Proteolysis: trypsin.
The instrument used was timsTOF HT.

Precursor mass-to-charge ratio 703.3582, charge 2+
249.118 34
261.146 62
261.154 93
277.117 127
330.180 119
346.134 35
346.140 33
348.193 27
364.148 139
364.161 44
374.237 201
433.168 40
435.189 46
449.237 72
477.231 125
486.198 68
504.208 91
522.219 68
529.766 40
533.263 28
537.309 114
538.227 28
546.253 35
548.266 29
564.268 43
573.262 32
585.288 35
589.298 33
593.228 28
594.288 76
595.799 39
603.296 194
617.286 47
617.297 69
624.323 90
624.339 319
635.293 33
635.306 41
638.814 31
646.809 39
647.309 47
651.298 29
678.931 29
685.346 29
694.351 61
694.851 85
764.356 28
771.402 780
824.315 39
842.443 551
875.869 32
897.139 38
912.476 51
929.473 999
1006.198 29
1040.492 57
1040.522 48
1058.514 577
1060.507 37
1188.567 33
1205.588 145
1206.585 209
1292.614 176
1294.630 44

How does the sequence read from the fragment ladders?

Neutral precursor mass: 1404.702 Da, from m/z 703.3582 at charge 2+.

y series read C-terminus first; origin at water plus a proton (19.018):
y? 261.154: +242.136 = possibly E + L/I, or K + N
y? 374.237: +113.083 = L/I
y? 537.309: +163.072 = Y
y? 624.339: +87.030 = S
y? 771.402: +147.063 = F
y? 842.443: +71.041 = A
y? 929.473: +87.030 = S
y? 1058.514: +129.041 = E
y? 1205.588: +147.074 = F
y? 1292.614: +87.026 = S
From the last y ion up to MH+: 113.10 = L/I

b ions read from the N-terminal end; the starting point is a proton (1.007):
b? 348.193: +347.186 = a gap (residues unknown)
b? 477.231: +129.038 = E
b? 564.268: +87.037 = S
b? 635.306: +71.038 = A

Sequence with mass gaps: LSFESAFSYL[gap 242.136]. L stands for leucine or isoleucine, which have the same mass.

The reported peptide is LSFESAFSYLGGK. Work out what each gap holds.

The gap of 242.136 is GGK, calculated 242.138.
Its calculated mass is 1404.693 Da, and the precursor gives 1404.702.

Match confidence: near certain, 99%
Fragment matches: y(3) at 261.154; internal-FE at 277.117; b(3)-H2O at 330.180; internal-SFE-H2O at 346.140; b(3) at 348.193; internal-SFE at 364.148; y(4) at 374.237; internal-FESA at 435.189; a(4) at 449.237; b(4) at 477.231; y(10)^2 at 529.766; y(5) at 537.309; b(5)-H2O at 546.253; b(5) at 564.268; y(11)-H2O^2 at 594.288; y(11)^2 at 603.296; b(6)-H2O at 617.297; y(6) at 624.339; b(6) at 635.306; y(12)^2 at 646.809; y(12)^2 13C at 647.309; p-H2O^2 at 694.351; p-NH3^2 at 694.851; b(7)-H2O at 764.356; y(7) at 771.402; y(8) at 842.443; y(9) at 929.473; y(10)-H2O at 1040.492; y(10) at 1058.514; y(11)-NH3 at 1188.567; y(11) at 1205.588; y(11) 13C at 1206.585; y(12) at 1292.614